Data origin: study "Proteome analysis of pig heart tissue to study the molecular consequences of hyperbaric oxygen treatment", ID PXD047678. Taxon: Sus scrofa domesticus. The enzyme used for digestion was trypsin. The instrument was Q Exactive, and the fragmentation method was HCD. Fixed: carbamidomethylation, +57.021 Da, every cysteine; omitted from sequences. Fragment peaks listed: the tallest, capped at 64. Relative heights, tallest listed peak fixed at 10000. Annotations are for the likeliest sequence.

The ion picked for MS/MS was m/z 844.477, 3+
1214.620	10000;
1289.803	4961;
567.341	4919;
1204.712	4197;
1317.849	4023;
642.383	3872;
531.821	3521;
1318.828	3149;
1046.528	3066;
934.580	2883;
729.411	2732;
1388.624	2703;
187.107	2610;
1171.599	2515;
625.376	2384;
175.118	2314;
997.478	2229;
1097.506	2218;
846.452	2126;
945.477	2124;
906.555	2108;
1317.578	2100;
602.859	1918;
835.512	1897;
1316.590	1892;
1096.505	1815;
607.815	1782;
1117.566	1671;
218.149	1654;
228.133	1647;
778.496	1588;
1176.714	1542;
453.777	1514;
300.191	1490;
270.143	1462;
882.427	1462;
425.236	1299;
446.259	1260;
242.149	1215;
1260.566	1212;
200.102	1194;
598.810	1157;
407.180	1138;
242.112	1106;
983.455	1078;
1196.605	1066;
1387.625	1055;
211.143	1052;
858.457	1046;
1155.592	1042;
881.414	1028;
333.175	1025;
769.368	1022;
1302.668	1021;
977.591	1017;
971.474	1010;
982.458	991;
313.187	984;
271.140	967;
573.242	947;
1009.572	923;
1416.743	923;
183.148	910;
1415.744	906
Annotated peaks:
| m/z | ion |
|---|---|
| 218.149 | y2 |
| 333.175 | y3 |
| 446.259 | y4 |
| 642.383 | y6 |
| 729.411 | y7 |
| 858.457 | y8 |
| 945.477 | y9 |
| 1046.528 | y10 |
| 1117.566 | y11 |
| 1214.620 | y12 |
| 607.815 | y12^2 |
| 228.133 | b3 |
| 625.376 | b7 |
| 835.512 | b9 |
| 934.580 | b10 |
| 531.821 | b11^2 |
| 567.341 | b12^2 |
| 1204.712 | b13 |
| 602.859 | b13^2 |
| 1196.605 | y12-H2O |
| 598.810 | y12-H2O^2 |
| 1176.714 | a13 |
| 183.148 | PL-CO internal |
| 200.102 | QA internal |
| 211.143 | PL internal |
| 242.149 | GAL internal |
| 270.143 | PAT internal |
| 271.140 | QAA internal |
| 313.187 | AGAL internal |
| 425.236 | PVLD internal |
Proposed sequence: GVAGALRPLVQAALPATSESPVLDAK - very strong
Mods: none | Formula: C112H191N31O35 | Calculated monoisotopic mass: 2530.4119 Da | Matched intensity: 53% | Cleavages seen: 17 of 25 | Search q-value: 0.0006